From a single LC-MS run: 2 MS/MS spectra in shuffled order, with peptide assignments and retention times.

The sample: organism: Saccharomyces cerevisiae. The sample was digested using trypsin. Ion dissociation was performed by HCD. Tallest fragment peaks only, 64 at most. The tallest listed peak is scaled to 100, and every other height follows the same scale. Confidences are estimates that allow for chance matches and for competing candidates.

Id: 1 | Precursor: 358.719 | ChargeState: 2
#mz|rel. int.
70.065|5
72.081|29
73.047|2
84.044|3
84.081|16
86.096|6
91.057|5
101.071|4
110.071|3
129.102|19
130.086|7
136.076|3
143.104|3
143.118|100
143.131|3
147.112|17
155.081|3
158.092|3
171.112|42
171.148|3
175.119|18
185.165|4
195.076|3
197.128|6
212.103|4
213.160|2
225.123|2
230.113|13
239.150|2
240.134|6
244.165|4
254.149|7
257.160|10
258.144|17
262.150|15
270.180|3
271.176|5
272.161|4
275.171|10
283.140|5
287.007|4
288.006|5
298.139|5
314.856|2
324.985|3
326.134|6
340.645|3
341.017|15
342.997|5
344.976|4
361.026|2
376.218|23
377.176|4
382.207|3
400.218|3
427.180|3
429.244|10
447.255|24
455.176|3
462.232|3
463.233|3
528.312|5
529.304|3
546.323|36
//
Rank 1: AVVATQK (prob. 99%)
Peak labels: 143.118 [a2+], 171.112 [b2+], 546.323 [y5+], 72.081 [imm. V], 447.255 [y4+], 376.218 [y3+], 129.102 [y1-H2O+], 147.112 [y1+], 258.144 [y2-NH3+], 84.081 [imm. K-NH3], 230.113 [int. TQ], 429.244 [y4-H2O+], 257.160 [y2-H2O+], 275.171 [y2+], 130.086 [y1-NH3+], 254.149 [int. VAT-H2O], 528.312 [y5-H2O+], 212.103 [int. TQ-H2O], 101.071 [imm. Q], 272.161 [int. VAT], 84.044 [imm. Q-NH3], 270.180 [b3+], 400.218 [int. VATQ]
Retention time: 34.8 min

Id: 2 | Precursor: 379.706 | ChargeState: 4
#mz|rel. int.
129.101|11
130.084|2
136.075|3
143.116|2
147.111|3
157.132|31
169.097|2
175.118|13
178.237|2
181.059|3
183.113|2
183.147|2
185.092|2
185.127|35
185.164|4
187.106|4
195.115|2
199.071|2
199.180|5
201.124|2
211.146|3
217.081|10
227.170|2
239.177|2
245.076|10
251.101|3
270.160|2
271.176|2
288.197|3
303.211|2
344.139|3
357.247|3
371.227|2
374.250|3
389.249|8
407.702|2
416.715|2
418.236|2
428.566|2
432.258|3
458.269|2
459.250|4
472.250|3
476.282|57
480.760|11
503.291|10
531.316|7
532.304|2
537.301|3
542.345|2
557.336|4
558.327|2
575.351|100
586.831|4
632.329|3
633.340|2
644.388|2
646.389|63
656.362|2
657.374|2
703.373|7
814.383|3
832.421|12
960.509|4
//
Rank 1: VDEVIKEAEEAKR (prob. 99%)
Peak labels: 175.118 [y1+], 832.421 [y7+], 480.760 [y8++], 503.291 [y4+], 703.373 [y6+], 187.106 [a2+], 960.509 [y8+], 586.831 [y10++], 537.301 [y9++], 344.139 [b3+], 374.250 [y3+], 632.329 [y5+], 472.250 [y8-NH3++], 407.702 [y7-H2O++], 416.715 [y7++], 303.211 [y2+]
Retention time: 61.0 min